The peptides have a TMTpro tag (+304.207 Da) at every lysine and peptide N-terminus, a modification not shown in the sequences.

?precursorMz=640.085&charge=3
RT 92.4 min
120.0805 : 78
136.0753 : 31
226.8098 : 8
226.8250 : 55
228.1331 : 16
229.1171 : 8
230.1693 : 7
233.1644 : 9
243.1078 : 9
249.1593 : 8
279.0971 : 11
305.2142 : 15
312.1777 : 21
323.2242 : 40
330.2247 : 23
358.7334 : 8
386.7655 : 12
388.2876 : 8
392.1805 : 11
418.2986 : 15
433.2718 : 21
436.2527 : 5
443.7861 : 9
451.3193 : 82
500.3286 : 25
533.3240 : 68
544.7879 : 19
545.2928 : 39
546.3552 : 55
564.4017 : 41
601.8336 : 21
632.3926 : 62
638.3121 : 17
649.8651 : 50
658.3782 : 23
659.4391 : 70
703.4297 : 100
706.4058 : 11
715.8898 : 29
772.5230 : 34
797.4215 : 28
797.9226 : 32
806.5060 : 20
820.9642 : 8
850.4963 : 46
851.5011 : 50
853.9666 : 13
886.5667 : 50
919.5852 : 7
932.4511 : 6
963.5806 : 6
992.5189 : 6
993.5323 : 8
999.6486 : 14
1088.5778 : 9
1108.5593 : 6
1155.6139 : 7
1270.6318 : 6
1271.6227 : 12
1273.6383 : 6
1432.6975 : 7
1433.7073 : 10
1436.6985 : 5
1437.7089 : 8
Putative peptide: QILINLLGNAIK
Estimated confidence: 95%
Other contenders: nothing close
Formula: C76[13C]14H158N18[15N]4O22
Explained intensity: 27%
Cleavages seen: 9 of 11
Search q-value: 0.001
Organism: Bdellovibrio bacteriovorus
Neutral mass: 1917.233 Da
Peak labels: 243.1078 [int GNA], 305.2142 [cleaved tag], 433.2718 [b1], 451.3193 [y1], 546.3552 [b2], 564.4017 [y2], 659.4391 [b3], 772.5230 [b4], 806.5060 [y5], 886.5667 [b5], 919.5852 [y6], 999.6486 [b6]

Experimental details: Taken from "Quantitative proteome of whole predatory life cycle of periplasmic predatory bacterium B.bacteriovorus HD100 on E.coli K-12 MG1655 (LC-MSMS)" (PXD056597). Derived from Bdellovibrio bacteriovorus HD100. Recorded for this sample: strain: HD100 and K-12 MG1655; material: cell pellet; genotype: wild type; medium: Ca/HEPES buffer. Cleavage enzyme: trypsin. Tandem mass spectra were obtained on Orbitrap Fusion Lumos.